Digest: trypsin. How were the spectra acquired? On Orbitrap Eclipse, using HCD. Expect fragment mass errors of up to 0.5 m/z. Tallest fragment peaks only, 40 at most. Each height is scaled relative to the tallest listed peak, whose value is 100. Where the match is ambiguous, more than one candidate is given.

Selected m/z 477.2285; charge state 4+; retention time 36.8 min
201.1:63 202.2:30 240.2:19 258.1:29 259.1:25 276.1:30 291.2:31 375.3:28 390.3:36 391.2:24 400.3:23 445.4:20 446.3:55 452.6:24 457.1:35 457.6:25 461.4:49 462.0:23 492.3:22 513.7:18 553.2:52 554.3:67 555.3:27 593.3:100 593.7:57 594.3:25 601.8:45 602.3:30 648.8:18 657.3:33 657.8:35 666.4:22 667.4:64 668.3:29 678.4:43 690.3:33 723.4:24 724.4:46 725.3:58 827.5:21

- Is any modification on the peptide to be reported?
  Yes, report oxidation on M11.

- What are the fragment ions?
  258.1 y2-H2O
276.1 y2
375.3 y3
446.3 y4
593.3 y5
593.7 b9^2
648.8 b10-NH3^2 or b10-H2O^2
657.8 b10^2
690.3 b5
827.5 b6

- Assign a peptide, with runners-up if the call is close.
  {"SFRWLHNEDQM[Oxidation]AVEK": "confident"}

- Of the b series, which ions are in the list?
  b5, b6, b9 and b10.

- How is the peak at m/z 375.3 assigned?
  The peak at m/z 375.3 is the ion y3, which here means the last 3 residues (VEK), charge 1+.

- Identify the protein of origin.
  Transaldolase (TALDO1, P37837), residues 293 to 307.